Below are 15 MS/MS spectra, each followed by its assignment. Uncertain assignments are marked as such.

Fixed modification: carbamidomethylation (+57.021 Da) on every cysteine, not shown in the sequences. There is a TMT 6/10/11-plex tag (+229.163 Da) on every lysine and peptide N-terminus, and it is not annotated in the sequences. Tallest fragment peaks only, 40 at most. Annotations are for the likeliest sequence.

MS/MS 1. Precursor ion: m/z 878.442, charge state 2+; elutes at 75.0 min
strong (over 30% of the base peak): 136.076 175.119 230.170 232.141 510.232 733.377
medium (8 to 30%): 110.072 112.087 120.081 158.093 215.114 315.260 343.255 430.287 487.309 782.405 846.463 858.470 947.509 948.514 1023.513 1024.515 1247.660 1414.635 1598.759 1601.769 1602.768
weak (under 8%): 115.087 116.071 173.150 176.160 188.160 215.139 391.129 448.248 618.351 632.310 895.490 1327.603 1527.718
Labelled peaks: 175.119 y1, 232.141 y2, 510.232 y4, 1023.513 y9, 343.255 b1, 430.287 b2, 487.309 b3, 618.351 b4, 733.377 b5, 846.463 b6, 947.509 b7, 158.093 y1-NH3, 215.114 y2-NH3, 315.260 a1, 215.139 int IT, 391.129 int SGMD, 112.087 immonium R-NH3, 136.076 immonium Y, 230.170 tag ion
Shortlist: {"LSGMDITLADYDGR": "firm"}
Mods: only the fixed ones; Chemical formula: C72[13C]4H123N18[15N]O26S; Order taken from the database: L8-D10, Y11-D12

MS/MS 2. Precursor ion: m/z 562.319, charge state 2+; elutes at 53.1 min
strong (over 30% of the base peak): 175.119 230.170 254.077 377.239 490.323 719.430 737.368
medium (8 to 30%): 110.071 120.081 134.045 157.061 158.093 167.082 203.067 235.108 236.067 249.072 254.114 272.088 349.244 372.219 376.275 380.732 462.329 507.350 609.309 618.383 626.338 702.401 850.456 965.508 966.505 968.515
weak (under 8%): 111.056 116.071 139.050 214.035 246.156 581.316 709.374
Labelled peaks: 175.119 y1, 609.309 b3, 737.368 b4, 850.456 b5, 158.093 y1-NH3, 581.316 a3, 709.374 a4, 230.170 tag ion
Shortlist: {"YSEQLVR": "good"}
Mods: only the fixed ones; Chemical formula: C47[13C]4H83N12[15N]O15; Order taken from the database: Y1-E3

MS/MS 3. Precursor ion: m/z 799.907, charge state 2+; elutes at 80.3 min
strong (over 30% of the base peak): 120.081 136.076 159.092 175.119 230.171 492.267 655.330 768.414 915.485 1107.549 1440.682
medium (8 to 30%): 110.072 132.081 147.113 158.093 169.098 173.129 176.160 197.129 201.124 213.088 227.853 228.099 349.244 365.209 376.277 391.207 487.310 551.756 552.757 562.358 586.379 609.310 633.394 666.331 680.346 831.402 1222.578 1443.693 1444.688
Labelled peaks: 175.119 y1, 831.402 y7, 1107.549 y9, 1222.578 y10, 492.267 b2, 655.330 b3, 768.414 b4, 915.485 b5, 158.093 y1-NH3, 349.244 a1, 120.081 immonium F, 136.076 immonium Y, 230.171 tag ion
Shortlist: {"FDYIFYTGSTR": "firm"}
Mods: only the fixed ones; Chemical formula: C73[13C]4H108N15[15N]O21; Order taken from the database: Y6-T10

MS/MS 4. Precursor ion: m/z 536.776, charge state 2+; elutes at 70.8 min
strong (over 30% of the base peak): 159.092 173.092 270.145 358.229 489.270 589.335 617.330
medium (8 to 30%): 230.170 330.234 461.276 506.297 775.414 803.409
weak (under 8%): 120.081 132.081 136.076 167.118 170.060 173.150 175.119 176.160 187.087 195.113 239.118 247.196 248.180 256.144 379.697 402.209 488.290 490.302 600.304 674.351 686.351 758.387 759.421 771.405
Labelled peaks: 173.092 y2, 270.145 y3, 358.229 b1, 489.270 b2, 617.330 b3, 803.409 b4, 600.304 b3-NH3, 330.234 a1, 461.276 a2, 589.335 a3, 775.414 a4, 167.118 int PP-CO, 195.113 int PP, 159.092 immonium W, 230.170 tag ion
Shortlist: {"QMQWPPG": "good"}
Mods: only the fixed ones; Chemical formula: C46[13C]4H74N11[15N]O12S; Order taken from the database: P6-G7

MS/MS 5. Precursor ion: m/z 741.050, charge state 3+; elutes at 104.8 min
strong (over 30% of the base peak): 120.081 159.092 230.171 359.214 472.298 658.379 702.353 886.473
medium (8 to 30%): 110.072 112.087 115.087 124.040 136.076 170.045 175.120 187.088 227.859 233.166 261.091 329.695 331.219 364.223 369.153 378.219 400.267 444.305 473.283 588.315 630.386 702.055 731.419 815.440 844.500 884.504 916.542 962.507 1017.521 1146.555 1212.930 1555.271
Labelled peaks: 473.283 y4, 588.315 y5, 702.353 y6, 815.440 y7, 962.507 y8, 359.214 b1, 472.298 b2, 658.379 b3, 886.473 b5, 1017.521 b6, 1146.555 b7, 331.219 a1, 444.305 a2, 630.386 a3, 261.091 int ME, 112.087 immonium R-NH3, 120.081 immonium F, 159.092 immonium W, 230.171 tag ion
Shortlist: {"EIWPMMELFLNDRINA": "firm"}
Mods: only the fixed ones; Chemical formula: C98[13C]4H158N23[15N]O27S2; Order taken from the database: P4-M5, R13-A16

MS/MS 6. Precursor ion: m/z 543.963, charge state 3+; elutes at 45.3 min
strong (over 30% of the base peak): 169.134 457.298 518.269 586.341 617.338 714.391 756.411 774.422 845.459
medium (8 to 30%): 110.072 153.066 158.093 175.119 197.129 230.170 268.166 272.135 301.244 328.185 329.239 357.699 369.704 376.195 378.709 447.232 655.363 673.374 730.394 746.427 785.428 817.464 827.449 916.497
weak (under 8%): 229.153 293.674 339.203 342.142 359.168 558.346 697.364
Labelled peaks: 175.119 y1, 376.195 y3, 447.232 y4, 518.269 y5, 617.338 y6, 714.391 y7, 357.699 y7++, 785.428 y8, 329.239 b1, 457.298 b2, 586.341 b3, 673.374 b4, 774.422 b5, 845.459 b6, 916.497 b7, 158.093 y1-NH3, 272.135 y2-NH3, 359.168 y3-NH3, 697.364 y7-NH3, 655.363 b4-H2O, 756.411 b5-H2O, 827.449 b6-H2O, 301.244 a1, 558.346 a3, 746.427 a5, 817.464 a6, 169.134 int PV-CO, 197.129 int PV, 268.166 int APV, 339.203 int AAPV, 230.170 tag ion
Shortlist: {"VQESTAAPVAASNR": "firm"}
Mods: only the fixed ones; Chemical formula: C65[13C]4H117N20[15N]O24; Order taken from the database: S12-N13

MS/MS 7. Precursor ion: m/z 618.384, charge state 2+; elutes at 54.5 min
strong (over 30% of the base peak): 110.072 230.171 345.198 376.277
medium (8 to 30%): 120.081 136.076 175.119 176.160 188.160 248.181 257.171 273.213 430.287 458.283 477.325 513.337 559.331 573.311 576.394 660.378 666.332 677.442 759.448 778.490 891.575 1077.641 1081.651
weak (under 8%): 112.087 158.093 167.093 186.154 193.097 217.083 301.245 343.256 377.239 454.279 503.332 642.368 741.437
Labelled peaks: 376.277 y1, 477.325 y2, 576.394 y3, 677.442 y4, 778.490 y5, 891.575 y6, 345.198 b1, 458.283 b2, 559.331 b3, 660.378 b4, 759.448 b5, 642.368 b4-H2O, 741.437 b5-H2O, 430.287 a2, 230.171 tag ion
Shortlist: {"DITTVTK": "firm"}
Mods: only the fixed ones; Chemical formula: C49[13C]8H100N10[15N]2O17; Order taken from the database: none

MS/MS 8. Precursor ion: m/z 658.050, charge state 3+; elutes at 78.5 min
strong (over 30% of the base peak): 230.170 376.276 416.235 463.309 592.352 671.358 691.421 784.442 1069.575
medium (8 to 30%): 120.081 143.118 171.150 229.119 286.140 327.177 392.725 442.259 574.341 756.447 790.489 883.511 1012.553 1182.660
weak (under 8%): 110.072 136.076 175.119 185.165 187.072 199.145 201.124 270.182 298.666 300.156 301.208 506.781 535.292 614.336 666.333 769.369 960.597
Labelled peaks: 376.276 y1, 463.309 y2, 592.352 y3, 691.421 y4, 790.489 y5, 960.597 y7, 301.208 b1, 416.235 b2, 614.336 b4, 671.358 b5, 784.442 b6, 883.511 b7, 1012.553 b8, 1069.575 b9, 1182.660 b10, 574.341 y3-H2O, 756.447 a6, 171.150 int VV-CO, 187.072 int EG, 199.145 int VV, 201.124 int VE-CO, 229.119 int VE, 270.182 int GLV, 286.140 int VEG, 300.156 int EGI, 230.170 tag ion
Shortlist: {"ADPTGLVEGIVVESK": "firm"}
Mods: only the fixed ones; Chemical formula: C82[13C]8H152N18[15N]2O28; Order taken from the database: P3-T4

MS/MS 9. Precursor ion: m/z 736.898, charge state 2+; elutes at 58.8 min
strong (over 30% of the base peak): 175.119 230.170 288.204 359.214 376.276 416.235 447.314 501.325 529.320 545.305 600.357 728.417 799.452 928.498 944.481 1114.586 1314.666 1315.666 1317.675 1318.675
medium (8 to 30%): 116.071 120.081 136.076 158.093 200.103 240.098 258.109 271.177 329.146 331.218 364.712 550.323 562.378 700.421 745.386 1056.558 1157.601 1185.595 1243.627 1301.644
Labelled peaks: 175.119 y1, 288.204 y2, 545.305 y4, 745.386 y6, 944.481 y8, 1114.586 y10, 359.214 b1, 416.235 b2, 529.320 b3, 600.357 b4, 728.417 b5, 799.452 b6, 928.498 b7, 1056.558 b8, 1185.595 b9, 158.093 y1-NH3, 271.177 y2-NH3, 331.218 a1, 501.325 a3, 700.421 a5, 1157.601 a9, 200.103 int AQ, 240.098 int EQ-H2O, 258.109 int EQ, 329.146 int QAE, 230.170 tag ion
Shortlist: {"EGIAQAEQEIR": "firm"}
Mods: only the fixed ones; Chemical formula: C59[13C]4H106N17[15N]O22; Order taken from the database: none

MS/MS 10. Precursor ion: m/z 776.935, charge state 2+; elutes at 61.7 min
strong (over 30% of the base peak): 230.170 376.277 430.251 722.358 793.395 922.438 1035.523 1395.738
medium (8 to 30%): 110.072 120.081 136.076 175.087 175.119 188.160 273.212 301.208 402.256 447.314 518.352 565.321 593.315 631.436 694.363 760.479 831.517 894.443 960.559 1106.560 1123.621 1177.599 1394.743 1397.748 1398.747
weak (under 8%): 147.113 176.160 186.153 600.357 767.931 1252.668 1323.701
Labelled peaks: 376.277 y1, 447.314 y2, 518.352 y3, 631.436 y4, 760.479 y5, 831.517 y6, 960.559 y7, 1123.621 y8, 1252.668 y9, 301.208 b1, 430.251 b2, 593.315 b3, 722.358 b4, 793.395 b5, 922.438 b6, 1035.523 b7, 1106.560 b8, 1177.599 b9, 273.212 a1, 402.256 a2, 565.321 a3, 694.363 a4, 894.443 a6, 767.931 parent-H2O++, 136.076 immonium Y, 230.170 tag ion
Shortlist: {"AEYEAELAAK": "firm"}
Mods: only the fixed ones; Chemical formula: C64[13C]8H115N13[15N]2O22; Order taken from the database: none

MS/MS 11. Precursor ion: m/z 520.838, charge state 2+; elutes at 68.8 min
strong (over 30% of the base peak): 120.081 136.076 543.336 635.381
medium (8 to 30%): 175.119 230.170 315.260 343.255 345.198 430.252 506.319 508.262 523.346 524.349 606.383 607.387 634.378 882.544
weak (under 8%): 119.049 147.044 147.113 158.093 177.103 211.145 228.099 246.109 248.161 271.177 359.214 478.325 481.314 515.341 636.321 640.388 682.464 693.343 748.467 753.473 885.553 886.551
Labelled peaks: 175.119 y1, 682.464 y6, 359.214 b1, 430.252 b2, 543.336 b3, 640.388 b4, 753.473 b5, 158.093 y1-NH3, 271.177 y2-NH3, 481.314 y4-NH3, 515.341 a3, 230.170 tag ion
Shortlist: {"EALPLLR": "firm"}
Mods: only the fixed ones; Chemical formula: C45[13C]4H86N11[15N]O12; Order taken from the database: none

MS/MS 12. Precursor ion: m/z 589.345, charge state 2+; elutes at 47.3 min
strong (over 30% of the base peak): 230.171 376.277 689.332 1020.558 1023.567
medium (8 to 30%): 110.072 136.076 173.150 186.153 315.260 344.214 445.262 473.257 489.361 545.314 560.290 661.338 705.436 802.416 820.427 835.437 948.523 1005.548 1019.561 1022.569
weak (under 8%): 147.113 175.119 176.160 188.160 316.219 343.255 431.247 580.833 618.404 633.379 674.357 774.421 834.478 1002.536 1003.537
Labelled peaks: 376.277 y1, 633.379 y4, 431.247 y6++, 545.314 b3, 674.357 b4, 802.416 b6, 774.421 a6, 580.833 parent-NH3++, 230.171 tag ion
Shortlist: {"SIDEAGK": "tentative"}

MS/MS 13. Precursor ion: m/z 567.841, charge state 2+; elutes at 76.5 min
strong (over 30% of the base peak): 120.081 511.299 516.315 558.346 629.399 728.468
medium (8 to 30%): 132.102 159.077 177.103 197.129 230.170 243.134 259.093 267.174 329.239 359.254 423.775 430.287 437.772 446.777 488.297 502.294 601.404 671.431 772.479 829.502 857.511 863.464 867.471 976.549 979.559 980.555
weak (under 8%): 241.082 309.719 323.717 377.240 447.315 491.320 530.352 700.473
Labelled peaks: 132.102 y1, 377.240 b1, 437.772 b5++, 502.294 b6++, 243.134 y2-H2O, 516.315 b2-NH3, 629.399 b3-NH3, 728.468 b4-NH3, 857.511 b5-NH3, 120.081 immonium F, 230.170 tag ion
Shortlist: {"FRLVEEI": "good"}
Mods: only the fixed ones; Chemical formula: C50[13C]4H88N11[15N]O14; Order taken from the database: R2-E5

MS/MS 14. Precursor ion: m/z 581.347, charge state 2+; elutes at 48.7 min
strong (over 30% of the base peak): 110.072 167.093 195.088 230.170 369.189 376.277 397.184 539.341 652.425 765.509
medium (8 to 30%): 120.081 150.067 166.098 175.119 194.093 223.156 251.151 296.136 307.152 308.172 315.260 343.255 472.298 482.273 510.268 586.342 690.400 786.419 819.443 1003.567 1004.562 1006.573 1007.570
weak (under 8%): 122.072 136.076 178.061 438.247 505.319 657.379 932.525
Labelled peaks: 376.277 y1, 505.319 y2, 690.400 y5, 819.443 y6, 343.255 b1, 472.298 b2, 586.342 b4, 657.379 b5, 786.419 b6, 315.260 a1, 230.170 tag ion
Shortlist: {"LEGGAEK": "firm"}
Mods: only the fixed ones; Chemical formula: C45[13C]8H90N10[15N]2O16; Order taken from the database: none

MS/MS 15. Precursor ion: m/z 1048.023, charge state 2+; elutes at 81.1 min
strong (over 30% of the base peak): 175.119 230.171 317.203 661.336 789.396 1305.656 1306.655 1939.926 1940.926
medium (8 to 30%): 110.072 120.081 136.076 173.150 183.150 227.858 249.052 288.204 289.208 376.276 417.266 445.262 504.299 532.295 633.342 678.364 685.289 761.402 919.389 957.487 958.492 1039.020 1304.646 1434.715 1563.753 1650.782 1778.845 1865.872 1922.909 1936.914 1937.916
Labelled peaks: 175.119 y1, 1434.715 y12, 1563.753 y13, 1650.782 y14, 1778.845 y15, 317.203 b1, 445.262 b2, 532.295 b3, 661.336 b4, 289.208 a1, 417.266 a2, 504.299 a3, 633.342 a4, 1039.020 parent-H2O++, 120.081 immonium F, 230.171 tag ion
Shortlist: {"SQSEIPNFVSQDVMER": "good"}
Mods: only the fixed ones; Chemical formula: C86[13C]4H144N23[15N]O31S; Order taken from the database: I5-E15

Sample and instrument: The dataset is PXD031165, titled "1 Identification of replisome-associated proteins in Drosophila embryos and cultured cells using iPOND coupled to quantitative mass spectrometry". The sample was sourced from Drosophila melanogaster. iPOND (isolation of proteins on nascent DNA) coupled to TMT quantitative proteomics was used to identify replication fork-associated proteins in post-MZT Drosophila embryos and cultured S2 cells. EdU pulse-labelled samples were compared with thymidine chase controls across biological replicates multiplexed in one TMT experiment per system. Protein cleavage by trypsin. The fragments were produced by HCD.